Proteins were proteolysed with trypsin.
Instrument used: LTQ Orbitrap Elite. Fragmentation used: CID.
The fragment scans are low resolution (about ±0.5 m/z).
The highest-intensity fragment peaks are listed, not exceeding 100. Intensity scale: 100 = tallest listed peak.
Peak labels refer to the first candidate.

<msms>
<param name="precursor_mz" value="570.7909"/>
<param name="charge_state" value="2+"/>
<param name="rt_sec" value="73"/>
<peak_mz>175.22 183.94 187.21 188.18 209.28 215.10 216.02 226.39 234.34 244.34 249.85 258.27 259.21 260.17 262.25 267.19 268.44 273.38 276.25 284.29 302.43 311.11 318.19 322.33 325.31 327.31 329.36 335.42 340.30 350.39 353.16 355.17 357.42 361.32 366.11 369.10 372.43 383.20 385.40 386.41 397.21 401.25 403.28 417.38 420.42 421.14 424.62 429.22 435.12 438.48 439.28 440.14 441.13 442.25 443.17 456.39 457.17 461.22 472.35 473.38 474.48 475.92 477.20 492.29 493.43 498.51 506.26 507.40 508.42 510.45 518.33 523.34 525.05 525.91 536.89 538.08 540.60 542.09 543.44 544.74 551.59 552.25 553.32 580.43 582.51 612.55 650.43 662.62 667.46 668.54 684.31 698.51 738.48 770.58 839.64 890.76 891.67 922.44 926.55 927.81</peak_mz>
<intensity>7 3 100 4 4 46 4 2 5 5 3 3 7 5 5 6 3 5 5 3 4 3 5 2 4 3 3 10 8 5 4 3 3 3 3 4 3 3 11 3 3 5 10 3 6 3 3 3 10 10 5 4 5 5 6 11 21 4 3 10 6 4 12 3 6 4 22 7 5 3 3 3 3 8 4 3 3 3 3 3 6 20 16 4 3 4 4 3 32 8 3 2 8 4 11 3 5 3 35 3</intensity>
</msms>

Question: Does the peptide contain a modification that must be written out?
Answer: None to report.

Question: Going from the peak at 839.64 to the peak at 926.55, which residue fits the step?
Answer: They sit 86.91 apart, and that matches serine (S) (residue mass 87.03).

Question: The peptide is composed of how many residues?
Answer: Number of residues: 12.

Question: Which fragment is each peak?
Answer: 187.21: a2 | 215.10: b2 | 234.34: y2 | 284.29: b3-H2O | 335.42: y3 | 385.40: b4-H2O | 386.41: b4-H2O iso1 | 403.28: b4 | 456.39: b5-H2O | 493.43: y5 | 543.44: b6-H2O | 580.43: y6 | 650.43: y7-NH3 | 667.46: y7 | 668.54: y7 iso1 | 738.48: y8 | 839.64: y9 | 926.55: y10

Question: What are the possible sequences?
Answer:
- TISTASSASTSK: 0.99

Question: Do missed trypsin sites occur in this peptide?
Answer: The peptide contains none.

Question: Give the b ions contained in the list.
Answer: b2 and b4.

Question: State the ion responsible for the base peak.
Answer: The m/z 187.21 peak is a2, meaning the first 2 residues (TI), charge 1+, minus CO.